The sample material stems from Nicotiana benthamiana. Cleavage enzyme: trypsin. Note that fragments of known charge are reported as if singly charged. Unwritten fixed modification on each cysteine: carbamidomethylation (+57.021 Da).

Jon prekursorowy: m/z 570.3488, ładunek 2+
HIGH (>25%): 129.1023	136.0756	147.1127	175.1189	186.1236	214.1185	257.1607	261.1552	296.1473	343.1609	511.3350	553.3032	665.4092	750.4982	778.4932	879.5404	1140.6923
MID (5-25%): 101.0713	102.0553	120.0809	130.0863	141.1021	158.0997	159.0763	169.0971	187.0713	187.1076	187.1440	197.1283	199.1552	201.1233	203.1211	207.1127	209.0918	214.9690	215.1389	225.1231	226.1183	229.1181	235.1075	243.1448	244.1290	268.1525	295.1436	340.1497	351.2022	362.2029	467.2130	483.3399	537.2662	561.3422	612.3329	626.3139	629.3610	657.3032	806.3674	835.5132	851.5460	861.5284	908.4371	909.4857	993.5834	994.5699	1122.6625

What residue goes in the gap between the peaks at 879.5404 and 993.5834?
The gap is 114.0430, which matches asparagine (N), residue mass 114.0429.

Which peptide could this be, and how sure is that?
RLGALPGLTNK, probability 0.99

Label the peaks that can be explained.
y1-H2O at 129.1023; y1-NH3 at 130.0863; y1 at 147.1127; y2-H2O at 243.1448; y2-NH3 at 244.1290; y2 at 261.1552; y3 at 362.2029; a5 at 483.3399; b5 at 511.3350; p-H2O^2+ at 561.3422; y6-NH3 at 612.3329; y6 at 629.3610; b7 at 665.4092; a8 at 750.4982; b8 at 778.4932; a9 at 851.5460; b9-H2O at 861.5284; b9 at 879.5404; b10 at 993.5834

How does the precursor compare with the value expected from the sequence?
Since the calculated m/z is 570.3484, the error works out to +0.7 ppm.